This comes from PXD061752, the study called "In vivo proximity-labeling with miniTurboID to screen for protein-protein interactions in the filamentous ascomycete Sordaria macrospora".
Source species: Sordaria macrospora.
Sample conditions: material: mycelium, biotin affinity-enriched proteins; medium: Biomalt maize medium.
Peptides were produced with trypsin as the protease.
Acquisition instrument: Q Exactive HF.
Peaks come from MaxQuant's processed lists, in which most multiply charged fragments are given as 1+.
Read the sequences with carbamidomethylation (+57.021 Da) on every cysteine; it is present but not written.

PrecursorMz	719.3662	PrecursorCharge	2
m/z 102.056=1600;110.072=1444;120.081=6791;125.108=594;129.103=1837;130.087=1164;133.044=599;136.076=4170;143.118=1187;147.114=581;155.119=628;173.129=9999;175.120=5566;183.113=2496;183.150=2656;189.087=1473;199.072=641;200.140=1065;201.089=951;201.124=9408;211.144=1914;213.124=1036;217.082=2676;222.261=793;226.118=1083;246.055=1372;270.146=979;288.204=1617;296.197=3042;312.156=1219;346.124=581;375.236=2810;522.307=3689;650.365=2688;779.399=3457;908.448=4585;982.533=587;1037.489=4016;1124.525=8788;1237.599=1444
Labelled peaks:
175.12 y1
288.20 y2
375.24 y3
522.31 y4
650.37 y5
908.45 y7
1037.49 y8
1124.53 y9
201.12 b2
183.11 b2-H2O
296.20 b3-H2O
173.13 a2
189.09 internal SE-CO
199.07 internal SE-H2O
217.08 internal SE
346.12 internal SEE
102.06 imm(E)
120.08 imm(F)
Putative IDs:
1) LSLSEEEQFSLR [99%]
Mods: none
Mass error: +2.2 ppm
Bonds covered: 9 of 11
Species: Sordaria macrospora